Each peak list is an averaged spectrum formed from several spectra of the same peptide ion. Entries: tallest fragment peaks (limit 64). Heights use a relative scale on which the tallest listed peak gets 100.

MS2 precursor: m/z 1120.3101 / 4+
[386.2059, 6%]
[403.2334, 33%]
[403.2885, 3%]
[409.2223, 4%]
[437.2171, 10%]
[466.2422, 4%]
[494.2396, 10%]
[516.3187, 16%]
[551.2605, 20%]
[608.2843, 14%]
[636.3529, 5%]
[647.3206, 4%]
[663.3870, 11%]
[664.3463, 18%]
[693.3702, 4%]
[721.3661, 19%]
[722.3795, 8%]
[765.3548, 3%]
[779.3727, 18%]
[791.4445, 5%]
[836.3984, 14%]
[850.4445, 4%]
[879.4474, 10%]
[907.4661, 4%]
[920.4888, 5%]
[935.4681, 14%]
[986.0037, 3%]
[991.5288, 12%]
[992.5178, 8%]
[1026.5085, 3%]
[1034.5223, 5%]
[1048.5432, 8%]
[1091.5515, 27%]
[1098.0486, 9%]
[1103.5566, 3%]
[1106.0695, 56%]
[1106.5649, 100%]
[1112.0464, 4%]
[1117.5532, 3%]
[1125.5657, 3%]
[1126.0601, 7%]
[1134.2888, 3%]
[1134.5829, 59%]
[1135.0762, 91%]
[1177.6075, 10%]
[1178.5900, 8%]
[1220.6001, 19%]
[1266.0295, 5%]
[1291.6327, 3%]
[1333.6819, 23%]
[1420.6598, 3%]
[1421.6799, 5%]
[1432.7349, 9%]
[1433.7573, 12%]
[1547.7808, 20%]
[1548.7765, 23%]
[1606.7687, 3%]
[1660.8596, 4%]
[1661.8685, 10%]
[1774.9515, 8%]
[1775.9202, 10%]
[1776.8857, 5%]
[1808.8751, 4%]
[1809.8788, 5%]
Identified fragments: internal N[+0.9840]AAK = 386.2059 | a4 = 409.2223 | b4 = 437.2171 | internal EHNI = 494.2396 | b5 = 551.2605 | a6 = 636.3529 | b6-NH3 = 647.3206 | b6 = 664.3463 | b7 = 779.3727 | b9 = 991.5288 | b9 isotope = 992.5178 | b10-NH3 = 1103.5566 | y20-NH3++ = 1134.5829 | y20-NH3++ isotope = 1135.0762 | b11 = 1177.6075 | b12 = 1291.6327 | b13 = 1420.6598 | b13 isotope = 1421.6799 | b16 = 1808.8751 | b16 isotope = 1809.8788
Shortlist:
1. LGEHNIDVLEGNEQFIN[+0.9840]AAKIITHPN[+0.9840]FN[+0.9840]GNTLDNDIMLIK (long shot)
2. LGEHNIDVLEGNEQFIN[+0.9840]AAKIITHPNFN[+0.9840]GNTLDN[+0.9840]DIMLIK (long shot)
3. LGEHNIDVLEGNEQFIN[+0.9840]AAKIITHPNFN[+0.9840]GN[+0.9840]TLDNDIMLIK (long shot)
4. LGEHNIDVLEGNEQFINAAKIITHPN[+0.9840]FN[+0.9840]GNTLDN[+0.9840]DIMLIK (long shot)
The site of the modification is ambiguous.

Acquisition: Taxon: Escherichia coli. Precursors were fragmented using HCD.